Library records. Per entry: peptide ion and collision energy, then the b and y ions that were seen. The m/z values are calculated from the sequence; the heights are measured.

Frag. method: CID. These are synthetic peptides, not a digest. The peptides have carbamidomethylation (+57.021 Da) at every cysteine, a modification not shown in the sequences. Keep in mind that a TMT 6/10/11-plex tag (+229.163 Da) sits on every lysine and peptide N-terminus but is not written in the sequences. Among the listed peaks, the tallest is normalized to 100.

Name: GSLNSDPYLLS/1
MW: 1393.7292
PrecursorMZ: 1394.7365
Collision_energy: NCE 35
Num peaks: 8
487.308 2 b3
601.351 7 b4
688.383 4 b5
803.410 100 b6
900.462 1 b7
1063.526 12 b8
1176.610 27 b9
1289.694 41 b10

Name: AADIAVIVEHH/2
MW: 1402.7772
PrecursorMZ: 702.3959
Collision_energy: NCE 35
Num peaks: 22
293.136 3 y2
301.207 4 b1
372.244 2 b2
422.178 3 y3
459.264 2 y8^2+
487.271 23 b3
521.247 10 y4
552.296 3 y10^2+
600.355 36 b4
624.861 95 b10^2+
634.331 100 y5
671.393 28 b5
733.399 4 y6
770.461 43 b6
804.436 2 y7
883.545 43 b7
917.520 16 y8
982.613 33 b8
1032.547 3 y9
1103.584 3 y10
1111.656 68 b9
1248.715 31 b10

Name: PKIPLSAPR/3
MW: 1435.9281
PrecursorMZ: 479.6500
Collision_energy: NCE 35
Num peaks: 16
175.119 2 y1
272.172 1 y2
320.692 1 y6^2+
343.209 29 y3
399.286 38 b3^2+
430.241 5 y4
447.812 3 b4^2+
504.355 5 b5^2+
543.325 2 y5
547.871 17 b6^2+
555.863 2 y8^2+
583.389 19 b7^2+
631.915 4 b8^2+
640.378 100 y6
753.462 3 y7
797.565 2 b3

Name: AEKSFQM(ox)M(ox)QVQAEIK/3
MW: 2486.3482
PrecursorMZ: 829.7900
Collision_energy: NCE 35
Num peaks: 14
376.276 9 y1
489.360 9 y2
575.337 6 b6^2+
618.402 9 y3
689.440 16 y4
722.372 6 b8^2+
787.508 100 b3
817.498 12 y5
835.936 3 b10^2+
899.965 9 b11^2+
916.567 9 y6
935.484 3 b12^2+
1000.005 9 b13^2+
1056.547 6 b14^2+

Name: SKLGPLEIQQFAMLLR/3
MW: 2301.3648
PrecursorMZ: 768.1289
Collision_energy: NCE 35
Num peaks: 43
288.203 2 y2
317.202 2 b1
337.734 7 b2^2+
394.276 12 b3^2+
401.287 6 y3
422.786 30 b4^2+
471.313 10 b5^2+
503.779 2 y8^2+
527.855 27 b6^2+
532.328 9 y4
560.321 2 y9^2+
592.376 100 b7^2+
603.365 21 y5
624.842 2 y10^2+
648.918 35 b8^2+
674.460 7 b2
681.384 2 y11^2+
712.948 38 b9^2+
729.911 4 y12^2+
750.433 46 y6
758.421 4 y13^2+
776.977 21 b10^2+
787.544 5 b3
814.963 2 y14^2+
844.566 12 b4
850.511 26 b11^2+
878.492 42 y7
886.030 53 b12^2+
951.550 26 b13^2+
993.592 7 y15^2+
1006.550 46 y8
1008.092 26 b14^2+
1054.703 5 b6
1064.634 20 b15^2+
1119.634 27 y9
1183.745 9 b7
1248.677 13 y10
1296.829 5 b8
1361.761 2 y11
1424.888 2 b9
1458.814 6 y12
1515.835 6 y13
1628.919 2 y14

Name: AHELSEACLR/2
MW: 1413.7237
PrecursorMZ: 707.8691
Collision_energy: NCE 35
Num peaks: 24
288.203 11 y2
301.207 30 b1
368.176 1 y6^2+
384.216 3 b5^2+
438.266 21 b2
448.234 13 y3
484.256 16 b7^2+
489.240 7 y8^2+
519.271 64 y4
557.769 15 y9^2+
564.271 12 b8^2+
567.309 55 b3
620.813 84 b9^2+
648.313 13 y5
680.393 100 b4
735.345 23 y6
767.425 14 b5
848.429 62 y7
896.468 57 b6
967.505 12 b7
977.472 30 y8
1114.531 43 y9
1127.535 12 b8
1240.619 21 b9

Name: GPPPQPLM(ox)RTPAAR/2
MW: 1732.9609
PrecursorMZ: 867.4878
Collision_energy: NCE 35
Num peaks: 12
414.246 100 y4
515.294 50 y5
578.350 17 b4
671.395 33 y6
706.409 67 b5
724.396 67 y13^2+
744.913 17 b12^2+
780.432 33 b13^2+
803.461 83 b6
916.545 17 b7
1320.730 33 b10
1559.857 83 b13

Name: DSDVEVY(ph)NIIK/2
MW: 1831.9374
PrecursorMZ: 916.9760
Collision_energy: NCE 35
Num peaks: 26
345.197 10 b1
376.276 100 y1
432.229 7 b2
480.262 1 y5^2+
489.360 34 y2
529.796 8 y6^2+
547.256 35 b3
594.317 2 y7^2+
602.444 23 y3
643.852 6 y8^2+
646.325 20 b4
701.365 21 y9^2+
716.487 16 y4
744.881 8 y10^2+
775.367 26 b5
874.436 49 b6
959.516 16 y5
1058.585 14 y6
1117.465 11 b7
1187.627 8 y7
1231.508 15 b8
1286.696 28 y8
1344.592 19 b9
1401.723 4 y9
1457.676 37 b10
1488.755 13 y10